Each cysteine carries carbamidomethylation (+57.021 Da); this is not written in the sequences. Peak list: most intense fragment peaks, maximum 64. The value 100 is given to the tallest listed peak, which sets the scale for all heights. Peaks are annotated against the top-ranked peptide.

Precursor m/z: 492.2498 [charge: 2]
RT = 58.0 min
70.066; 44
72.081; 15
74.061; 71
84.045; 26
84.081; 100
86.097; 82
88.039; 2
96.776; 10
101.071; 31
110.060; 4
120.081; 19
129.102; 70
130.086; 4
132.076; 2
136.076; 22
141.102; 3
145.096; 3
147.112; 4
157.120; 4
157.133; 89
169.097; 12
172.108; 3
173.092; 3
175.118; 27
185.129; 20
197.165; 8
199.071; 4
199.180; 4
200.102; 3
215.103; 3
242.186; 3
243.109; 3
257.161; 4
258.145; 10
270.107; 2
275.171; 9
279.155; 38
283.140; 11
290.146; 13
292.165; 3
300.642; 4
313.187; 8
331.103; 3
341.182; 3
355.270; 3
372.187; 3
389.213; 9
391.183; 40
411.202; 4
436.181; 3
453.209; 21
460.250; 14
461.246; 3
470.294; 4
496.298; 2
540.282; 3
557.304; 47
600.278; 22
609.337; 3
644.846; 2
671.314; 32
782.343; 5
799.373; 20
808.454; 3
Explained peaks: 157.133 a2, 86.097 Imm-L/I, 391.183 y6-H2O++, 671.314 y5, 101.071 Imm-Q, 175.118 y1, 84.045 Imm-Q-NH3, 136.076 Imm-Y, 600.278 y4, 453.209 y3, 185.129 b2, 799.373 y6, 120.081 Imm-F, 290.146 y2, 313.187 b3, 782.343 y6-NH3, 300.642 y4++, 200.102 int. QA, 172.108 int. QA-CO, 436.181 y3-NH3, 88.039 Imm-D
Proposed peptide: AIQAFYDR
Estimated probability: 99%
PTMs: none
Elemental formula: C45H66N12O13
Error: -2.2 ppm
Explained intensity: 47%
Bond coverage: 6 of 7
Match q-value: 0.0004
Species: Bacillus subtilis
Measured neutral mass: 982.485 Da
Order not shown by the fragments: A1-I2
Another precursor seems to contribute: KLLDGTYKVDTATPANQK, 4+, precursor 491.52. Ions: 147.112 y1, 242.186 b2, 275.171 y2, 355.270 b3, 389.213 y3, 460.250 y4, 470.294 b4, 557.304 y5

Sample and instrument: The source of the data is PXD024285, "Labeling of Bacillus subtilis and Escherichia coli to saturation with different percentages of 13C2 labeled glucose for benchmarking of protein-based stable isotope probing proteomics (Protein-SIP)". The study covers Escherichia coli and Bacillus subtilis subsp. subtilis 6051-HGW. Benchmark for protein-based stable isotope probing: Escherichia coli and Bacillus subtilis pure cultures were grown to saturation labeling with glucose in which 0 to 10% was replaced by single-carbon labeled 13C2 glucose (eight levels, triplicate cultures). Proteomes were measured to test algorithms estimating 13C content of peptides. Cell pellets lysed in SDS/DTT buffer at 95 °C, FASP tryptic digestion; 400-800 ng peptides on C18 precolumn and 50 cm PepMap C18 column, 140 min gradient, Q Exactive Plus, MS1 resolution 70,000, data-dependent MS/MS. Sample conditions: strain: ATCC 6051; material: cells; medium: Bacillus minimal medium with glucose; treatment: glucose-2-13C labeling; dose: 0% 13C2 glucose (natural abundance). Digestion protease: trypsin. Which instrument and fragmentation? Q Exactive Plus and HCD.